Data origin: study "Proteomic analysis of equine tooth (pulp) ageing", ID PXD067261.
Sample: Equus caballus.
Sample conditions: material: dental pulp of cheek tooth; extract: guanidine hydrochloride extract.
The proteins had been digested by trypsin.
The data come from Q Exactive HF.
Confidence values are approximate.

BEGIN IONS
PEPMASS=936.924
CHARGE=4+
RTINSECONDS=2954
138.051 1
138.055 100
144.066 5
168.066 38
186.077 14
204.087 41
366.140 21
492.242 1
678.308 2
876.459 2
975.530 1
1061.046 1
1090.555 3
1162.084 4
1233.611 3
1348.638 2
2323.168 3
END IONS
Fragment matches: no assignments
Best candidate: none found
Measured neutral mass: 3743.667 Da